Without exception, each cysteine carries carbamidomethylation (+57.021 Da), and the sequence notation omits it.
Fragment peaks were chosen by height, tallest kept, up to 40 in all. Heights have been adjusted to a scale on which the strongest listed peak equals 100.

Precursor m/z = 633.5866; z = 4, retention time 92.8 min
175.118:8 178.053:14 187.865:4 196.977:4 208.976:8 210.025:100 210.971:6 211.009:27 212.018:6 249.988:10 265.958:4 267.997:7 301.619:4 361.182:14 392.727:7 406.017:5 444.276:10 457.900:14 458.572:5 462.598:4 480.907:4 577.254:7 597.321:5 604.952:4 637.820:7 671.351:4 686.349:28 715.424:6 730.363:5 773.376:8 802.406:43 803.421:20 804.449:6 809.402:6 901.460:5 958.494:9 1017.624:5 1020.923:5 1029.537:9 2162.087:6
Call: LFRLANSLASSPSGTAGVPKTDGER, probability 90%
Mods: none | Calculated monoisotopic mass: 2530.3140 Da | Share of listed intensity explained: 36% | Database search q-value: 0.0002 | Observed mass: 2530.317 Da
Peak annotations:
175.118 8 y_1
178.053 14 unassigned
187.865 4 unassigned
196.977 4 unassigned
208.976 8 unassigned
210.025 100 unassigned
210.971 6 unassigned
211.009 27 unassigned
212.018 6 unassigned
249.988 10 unassigned
265.958 4 unassigned
267.997 7 unassigned
301.619 4 unassigned
361.182 14 y_3
392.727 7 b_7-H2O(2+)
406.017 5 unassigned
444.276 10 unassigned
457.900 14 y_14(3+)
458.572 5 unassigned
462.598 4 unassigned
480.907 4 unassigned
577.254 7 y_5
597.321 5 unassigned
604.952 4 unassigned
637.820 7 y_13(2+)
671.351 4 unassigned
686.349 28 y_14(2+)
715.424 6 b_6
730.363 5 unassigned
773.376 8 y_16(2+)
802.406 43 y_7
803.421 20 unassigned
804.449 6 unassigned
809.402 6 unassigned
901.460 5 y_8
958.494 9 y_9
1017.624 5 unassigned
1020.923 5 unassigned
1029.537 9 y_10
2162.087 6 unassigned

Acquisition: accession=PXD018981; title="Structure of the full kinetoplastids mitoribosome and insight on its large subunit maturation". Species listed for the study: Leishmania tarentolae and Trypanosoma cruzi cruzi. Cleaved with trypsin. Instrument = Q Exactive.